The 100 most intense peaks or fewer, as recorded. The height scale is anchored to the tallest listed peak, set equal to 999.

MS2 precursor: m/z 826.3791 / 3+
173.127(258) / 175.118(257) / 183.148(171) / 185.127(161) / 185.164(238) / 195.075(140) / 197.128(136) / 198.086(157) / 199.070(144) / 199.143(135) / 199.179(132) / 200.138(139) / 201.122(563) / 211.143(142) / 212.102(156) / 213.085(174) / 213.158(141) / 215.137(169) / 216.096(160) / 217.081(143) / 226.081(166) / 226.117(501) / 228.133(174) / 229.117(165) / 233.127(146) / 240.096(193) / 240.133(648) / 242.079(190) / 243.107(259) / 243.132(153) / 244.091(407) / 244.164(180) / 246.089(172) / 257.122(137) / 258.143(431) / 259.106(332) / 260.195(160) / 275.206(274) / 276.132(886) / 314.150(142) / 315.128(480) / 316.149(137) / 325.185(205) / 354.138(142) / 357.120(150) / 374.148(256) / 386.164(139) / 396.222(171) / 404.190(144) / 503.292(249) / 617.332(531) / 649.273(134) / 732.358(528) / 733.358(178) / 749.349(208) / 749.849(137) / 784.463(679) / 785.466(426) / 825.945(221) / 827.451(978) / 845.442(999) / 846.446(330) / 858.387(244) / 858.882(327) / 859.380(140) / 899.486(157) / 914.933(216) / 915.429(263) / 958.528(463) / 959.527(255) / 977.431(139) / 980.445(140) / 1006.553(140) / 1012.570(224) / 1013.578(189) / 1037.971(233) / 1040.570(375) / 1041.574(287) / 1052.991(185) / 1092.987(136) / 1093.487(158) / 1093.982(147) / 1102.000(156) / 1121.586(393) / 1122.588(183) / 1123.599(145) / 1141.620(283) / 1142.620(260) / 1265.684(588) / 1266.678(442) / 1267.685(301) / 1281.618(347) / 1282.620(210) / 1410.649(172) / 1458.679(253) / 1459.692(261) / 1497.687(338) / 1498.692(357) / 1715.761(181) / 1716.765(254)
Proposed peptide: FQQNMLSMSEC[+57.0215]YILDNGGNKK
Posterior probability: 0.99
Lower-ranked matches: -
Modifications: carbamidomethylation on C11 | Molecular formula: C104H165N29O35S3 | Theoretical neutral mass: 2476.1185 Da | Precursor mass error: -1.2 ppm | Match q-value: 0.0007 | Protein match: Scinderin like a (scinla, A0A671V506)
What each peak is: 275.21 [y2] | 503.29 [y5] | 617.33 [y6] | 732.36 [y7] | 845.44 [y8] | 958.53 [y9] | 1121.59 [y10] | 1281.62 [y11] | 1410.65 [y12] | 1497.69 [y13] | 749.35 [y13(2+)] | 1715.76 [y15] | 858.39 [y15(2+)] | 914.93 [y16(2+)] | 276.13 [b2] | 404.19 [b3] | 649.27 [b5] | 259.11 [b2-NH3] | 374.15 [internal-QNM] | 733.36 [y7+i] | 749.85 [y13(2+)+i] | 846.45 [y8+i] | 858.88 [y15(2+)+i] | 859.38 [y15(2+)+2i] | 915.43 [y16(2+)+i] | 959.53 [y9+i] | 1122.59 [y10+i] | 1123.60 [y10+2i] | 1282.62 [y11+i] | 1498.69 [y13+i] | 1716.77 [y15+i]

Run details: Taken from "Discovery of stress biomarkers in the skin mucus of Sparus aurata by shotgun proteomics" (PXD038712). Biological source: Sparus aurata. Skin mucus diluted, solubilised with DTT/EDTA buffer, cleaned up with a 2D clean-up kit, SP3 preparation, trypsin/LysC digestion; nanoLC C18 (50 cm) on Q Exactive, positive DDA top-10 HCD. The peptides come from proteins digested with trypsin. MS instrument: Q Exactive.